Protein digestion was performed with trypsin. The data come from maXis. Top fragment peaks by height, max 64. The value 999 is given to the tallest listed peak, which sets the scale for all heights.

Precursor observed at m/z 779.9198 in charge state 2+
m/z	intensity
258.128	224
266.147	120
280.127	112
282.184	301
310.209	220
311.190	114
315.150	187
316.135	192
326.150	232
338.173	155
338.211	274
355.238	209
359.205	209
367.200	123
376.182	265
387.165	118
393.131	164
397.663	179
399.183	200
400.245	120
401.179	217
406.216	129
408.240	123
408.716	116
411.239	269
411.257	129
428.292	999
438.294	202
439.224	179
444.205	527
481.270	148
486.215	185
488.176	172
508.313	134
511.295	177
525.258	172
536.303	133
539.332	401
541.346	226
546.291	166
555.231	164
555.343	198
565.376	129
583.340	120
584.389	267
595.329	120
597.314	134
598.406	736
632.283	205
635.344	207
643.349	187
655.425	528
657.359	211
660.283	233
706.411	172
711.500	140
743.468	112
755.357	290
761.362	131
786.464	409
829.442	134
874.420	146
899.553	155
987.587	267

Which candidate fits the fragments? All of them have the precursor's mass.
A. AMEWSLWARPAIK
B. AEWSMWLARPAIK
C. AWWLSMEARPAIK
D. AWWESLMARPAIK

D, which is AWWESLMARPAIK. b and y ions matched to peaks: 3 for A, 4 for B, 5 for C and 8 for D.

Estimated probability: 0.99
Ion assignments: 428.292 -> y4; 655.425 -> y6; 444.205 -> b3; 786.464 -> y7; 282.184 -> internal PAI; 755.357 -> b6-H2O; 584.389 -> y5; 660.283 -> b5; 258.128 -> b2; 632.283 -> a5; 555.231 -> b4-H2O; 899.553 -> y8; 411.257 -> y4-NH3